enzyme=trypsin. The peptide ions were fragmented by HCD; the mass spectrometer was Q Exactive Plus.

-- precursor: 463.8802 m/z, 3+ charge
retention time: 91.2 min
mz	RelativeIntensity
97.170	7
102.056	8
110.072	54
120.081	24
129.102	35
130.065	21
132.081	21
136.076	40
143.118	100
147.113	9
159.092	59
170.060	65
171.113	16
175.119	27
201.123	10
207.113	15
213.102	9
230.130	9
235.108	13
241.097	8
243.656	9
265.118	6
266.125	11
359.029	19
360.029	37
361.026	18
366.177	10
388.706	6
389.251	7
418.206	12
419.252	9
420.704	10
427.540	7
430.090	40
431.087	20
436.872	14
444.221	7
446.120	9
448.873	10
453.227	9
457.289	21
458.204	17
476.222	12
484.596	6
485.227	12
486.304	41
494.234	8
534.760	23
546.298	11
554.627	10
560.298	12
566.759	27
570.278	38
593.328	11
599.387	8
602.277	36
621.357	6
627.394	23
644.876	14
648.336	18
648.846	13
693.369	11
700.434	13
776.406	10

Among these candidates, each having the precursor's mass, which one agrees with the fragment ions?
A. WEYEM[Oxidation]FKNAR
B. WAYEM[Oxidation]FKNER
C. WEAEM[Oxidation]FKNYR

B - WAYEM[Oxidation]FKNER. The number of matched b and y ions is 2 for A, 8 for B and 2 for C.

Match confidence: almost certain, 99%
Fragment assignments: 159.092: imm W | 136.076: imm Y | 570.278: y9-64^2 | 602.277: y9^2 | 566.759: y8^2 | 175.119: y1 | 120.081: imm F | 534.760: y8-64^2 | 458.204: p-17^3 | 476.222: y7-18^2 | 418.206: y3 | 485.227: y7^2 | 546.298: y4 | 693.369: y5 | 776.406: y6-64 | 420.704: y6^2 | 453.227: y7-64^2 | 230.130: a2 | 102.056: imm E | 388.706: y6-64^2